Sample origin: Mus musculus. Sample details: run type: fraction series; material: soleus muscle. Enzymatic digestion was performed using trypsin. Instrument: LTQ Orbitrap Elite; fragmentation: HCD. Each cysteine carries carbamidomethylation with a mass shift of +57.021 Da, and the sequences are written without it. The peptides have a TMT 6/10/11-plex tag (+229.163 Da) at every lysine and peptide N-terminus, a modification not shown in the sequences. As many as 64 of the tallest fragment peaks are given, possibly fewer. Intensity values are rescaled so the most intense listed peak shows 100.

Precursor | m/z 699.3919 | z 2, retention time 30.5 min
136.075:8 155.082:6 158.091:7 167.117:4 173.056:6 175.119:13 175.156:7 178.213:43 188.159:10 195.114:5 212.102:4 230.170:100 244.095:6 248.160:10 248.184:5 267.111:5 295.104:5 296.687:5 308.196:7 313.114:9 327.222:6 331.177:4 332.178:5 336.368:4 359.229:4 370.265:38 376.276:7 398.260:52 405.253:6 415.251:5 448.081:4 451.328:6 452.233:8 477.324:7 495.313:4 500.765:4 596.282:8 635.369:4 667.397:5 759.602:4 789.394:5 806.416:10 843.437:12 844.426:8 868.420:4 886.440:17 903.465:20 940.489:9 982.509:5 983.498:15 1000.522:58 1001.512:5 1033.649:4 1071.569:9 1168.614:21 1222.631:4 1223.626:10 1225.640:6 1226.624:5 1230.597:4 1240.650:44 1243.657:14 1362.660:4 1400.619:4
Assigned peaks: y1 at 175.119, y6 at 596.282, y8 at 806.416, y9 at 903.465, y10 at 1000.522, y10++ at 500.765, y11 at 1071.569, b1 at 327.222, b2 at 398.260, b3 at 495.313, y1-NH3 at 158.091, y8-NH3 at 789.394, y9-NH3 at 886.440, y10-H2O at 982.509, y10-NH3 at 983.498, a2 at 370.265, int(PPI) at 308.196, int(PPPI) at 405.253, immonium Y at 136.075, intact tag at 230.170
First choice: PAPPPISGGGYR - 99%
Mods: only the fixed ones | Chemical formula: C61[13C]4H101N16[15N]O17 | Calculated monoisotopic mass: 1396.7666 Da | Error: +1.9 ppm | Share of listed intensity explained: 53% | From protein: Fibrinogen beta chain (Fgb, Q8K0E8) | Species: Mus musculus | Order taken from the database: P5-I6, S7-Y11